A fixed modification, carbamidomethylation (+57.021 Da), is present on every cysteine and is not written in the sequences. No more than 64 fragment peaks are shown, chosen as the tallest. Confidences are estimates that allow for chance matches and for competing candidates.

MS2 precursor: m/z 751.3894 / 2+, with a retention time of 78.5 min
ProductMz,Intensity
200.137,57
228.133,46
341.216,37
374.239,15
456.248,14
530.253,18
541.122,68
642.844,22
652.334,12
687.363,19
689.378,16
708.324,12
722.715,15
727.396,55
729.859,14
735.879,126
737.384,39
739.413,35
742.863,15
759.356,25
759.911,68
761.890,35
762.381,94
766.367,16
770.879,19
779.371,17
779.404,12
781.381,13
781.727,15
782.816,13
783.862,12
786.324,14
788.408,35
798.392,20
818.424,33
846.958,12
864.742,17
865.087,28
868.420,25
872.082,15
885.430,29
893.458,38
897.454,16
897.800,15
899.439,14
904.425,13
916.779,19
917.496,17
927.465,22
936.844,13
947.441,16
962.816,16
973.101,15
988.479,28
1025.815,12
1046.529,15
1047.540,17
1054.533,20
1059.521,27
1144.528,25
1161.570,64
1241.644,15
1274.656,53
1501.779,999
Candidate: NLLDEVESDLLNK 0.99
Molecular formula: C64H108N16O25; Precursor error: -1.9 ppm; Bond coverage: 8 of 12; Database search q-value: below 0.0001
Assigned peaks: 200.137 a2; 228.133 b2; 341.216 b3; 374.239 y3; 456.248 b4; 689.378 y6; 742.863 parent-NH3(2+); 818.424 y7; 917.496 y8; 1046.529 y9; 1047.540 y9 isotope; 1144.528 y10-NH3; 1161.570 y10; 1241.644 b11; 1274.656 y11; 1501.779 parent

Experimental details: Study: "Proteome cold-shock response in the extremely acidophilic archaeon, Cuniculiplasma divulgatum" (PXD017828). Biological source: Cuniculiplasma divulgatum. Sample details: strain: S5 (JCM 30642T); material: cells; medium: modified DSMZ medium 88. The peptides come from proteins digested with trypsin.